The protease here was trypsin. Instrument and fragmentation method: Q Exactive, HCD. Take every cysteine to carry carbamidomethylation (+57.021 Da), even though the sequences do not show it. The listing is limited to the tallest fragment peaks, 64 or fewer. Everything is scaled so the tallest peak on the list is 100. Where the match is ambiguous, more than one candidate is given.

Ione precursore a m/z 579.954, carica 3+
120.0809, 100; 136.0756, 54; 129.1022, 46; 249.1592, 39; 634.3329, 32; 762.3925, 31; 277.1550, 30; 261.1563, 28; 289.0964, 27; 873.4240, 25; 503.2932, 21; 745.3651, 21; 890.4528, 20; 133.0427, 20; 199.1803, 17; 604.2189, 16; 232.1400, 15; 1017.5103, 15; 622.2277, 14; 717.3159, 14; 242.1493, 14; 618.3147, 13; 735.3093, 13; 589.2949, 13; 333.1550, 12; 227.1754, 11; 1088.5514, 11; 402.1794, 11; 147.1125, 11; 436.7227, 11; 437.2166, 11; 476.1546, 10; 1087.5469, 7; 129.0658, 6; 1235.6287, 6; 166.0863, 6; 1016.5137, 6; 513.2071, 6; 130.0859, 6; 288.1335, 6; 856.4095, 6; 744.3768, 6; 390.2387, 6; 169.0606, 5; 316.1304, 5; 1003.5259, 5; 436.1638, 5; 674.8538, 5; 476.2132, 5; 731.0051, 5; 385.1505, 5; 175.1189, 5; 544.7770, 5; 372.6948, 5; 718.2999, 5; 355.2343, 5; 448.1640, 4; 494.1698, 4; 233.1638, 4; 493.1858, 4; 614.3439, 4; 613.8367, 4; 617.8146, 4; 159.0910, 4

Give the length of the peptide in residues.
13 residues.

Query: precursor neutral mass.
The expression (m/z − 1.00728) × 3 evaluates to 1736.840 Da.

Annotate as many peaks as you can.
147.1125 = y1 | 261.1563 = y2 | 503.2932 = y3 | 634.3329 = y4 | 762.3925 = y5 | 890.4528 = y6 | 1003.5259 = y7 | 494.1698 = b4 | 622.2277 = b5 | 735.3093 = b6 | 129.1022 = y1-H2O | 130.0859 = y1-NH3 | 745.3651 = y5-NH3 | 873.4240 = y6-NH3 | 437.2166 = y6-NH3++ | 169.0606 = b2-H2O | 316.1304 = b3-H2O | 476.1546 = b4-H2O | 604.2189 = b5-H2O | 199.1803 = internal LL-CO | 227.1754 = internal LL | 242.1493 = internal QL | 289.0964 = internal CQ | 355.2343 = internal QLL | 402.1794 = internal CQL | 436.1638 = internal FCQ | 493.1858 = internal GFCQ | 120.0809 = immonium F | 133.0427 = immonium C(cam)

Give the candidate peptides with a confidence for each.
EGFCQLLQQMK[+114.0429]NK
Est. probability: 0.99

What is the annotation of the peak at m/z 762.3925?
The ion y5 gives the peak at m/z 762.3925; it corresponds to the last 5 residues (QMKNK), charge 1+.

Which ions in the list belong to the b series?
b4, b5 and b6.